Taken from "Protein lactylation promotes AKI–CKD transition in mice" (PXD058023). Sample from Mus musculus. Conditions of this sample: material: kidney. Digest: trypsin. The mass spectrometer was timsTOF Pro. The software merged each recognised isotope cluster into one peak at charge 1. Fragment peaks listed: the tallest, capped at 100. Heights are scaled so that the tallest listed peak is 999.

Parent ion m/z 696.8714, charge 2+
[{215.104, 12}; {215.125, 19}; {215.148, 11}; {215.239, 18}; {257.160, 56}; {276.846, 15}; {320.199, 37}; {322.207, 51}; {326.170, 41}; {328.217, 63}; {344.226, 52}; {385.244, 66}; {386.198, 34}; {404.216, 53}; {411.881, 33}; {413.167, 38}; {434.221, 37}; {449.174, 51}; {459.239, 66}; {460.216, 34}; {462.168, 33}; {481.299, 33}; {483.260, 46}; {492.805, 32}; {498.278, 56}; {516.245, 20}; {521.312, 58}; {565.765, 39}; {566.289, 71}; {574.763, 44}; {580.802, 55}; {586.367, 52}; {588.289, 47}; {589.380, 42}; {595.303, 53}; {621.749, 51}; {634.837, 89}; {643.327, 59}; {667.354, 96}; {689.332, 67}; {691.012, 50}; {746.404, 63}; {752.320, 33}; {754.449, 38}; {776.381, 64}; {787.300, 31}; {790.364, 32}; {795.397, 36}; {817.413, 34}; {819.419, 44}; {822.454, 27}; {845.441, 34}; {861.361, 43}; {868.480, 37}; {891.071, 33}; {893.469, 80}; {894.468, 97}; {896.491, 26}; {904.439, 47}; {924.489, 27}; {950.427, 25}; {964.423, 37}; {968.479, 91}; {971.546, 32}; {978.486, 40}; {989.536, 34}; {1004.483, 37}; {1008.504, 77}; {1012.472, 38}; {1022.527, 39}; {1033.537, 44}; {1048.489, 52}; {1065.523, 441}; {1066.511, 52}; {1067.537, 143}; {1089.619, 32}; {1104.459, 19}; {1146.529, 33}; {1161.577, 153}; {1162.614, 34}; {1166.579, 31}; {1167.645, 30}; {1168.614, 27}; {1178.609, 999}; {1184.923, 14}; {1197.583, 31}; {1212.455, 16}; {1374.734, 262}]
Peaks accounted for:
404.216,y(3) +EQK
746.404,y(5) +QK(+86.04)
893.469,y(6) +F
1008.504,y(7) +D
1065.523,y(8) +G
1178.609,y(9) +L
385.244,b(4)
989.536,b(8)
257.160,y(2)-H2O
386.198,y(3)-H2O
1048.489,y(8)-NH3
1161.577,y(9)-NH3
580.802,y(9)-H2O^2+
Interpretation: TILGDFQK(+86.04)EQK (90%)
Formula: C62H101N15O21
Mass error: -1.0 ppm
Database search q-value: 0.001
Source protein: Synapse-associated protein 1 (Syap1, Q9D5V6)
Protein positions: 113-123
Taxon: Mus musculus
Precursor neutral mass: 1391.728 Da